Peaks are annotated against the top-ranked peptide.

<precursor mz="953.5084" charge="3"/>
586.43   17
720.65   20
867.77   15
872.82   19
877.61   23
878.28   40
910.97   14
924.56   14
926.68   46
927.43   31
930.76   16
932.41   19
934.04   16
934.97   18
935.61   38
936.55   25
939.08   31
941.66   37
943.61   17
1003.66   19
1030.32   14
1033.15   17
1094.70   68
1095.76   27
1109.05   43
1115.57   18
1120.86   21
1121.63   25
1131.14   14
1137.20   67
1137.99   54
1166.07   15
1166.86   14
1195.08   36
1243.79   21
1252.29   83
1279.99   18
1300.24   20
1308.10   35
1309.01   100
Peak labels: no ion series assigned
Call: not identified
Neutral mass: 2857.503 Da

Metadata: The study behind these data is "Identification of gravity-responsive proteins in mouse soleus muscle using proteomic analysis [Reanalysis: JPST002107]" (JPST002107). Taxon: Mus musculus. Conditions of this sample: strain: C57BL/6J; material: soleus muscle; treatment: hindlimb unloading. The peptides come from proteins digested with trypsin. Which instrument? LTQ Orbitrap Elite. Low-resolution MS/MS; allow 0.5 m/z on fragment masses.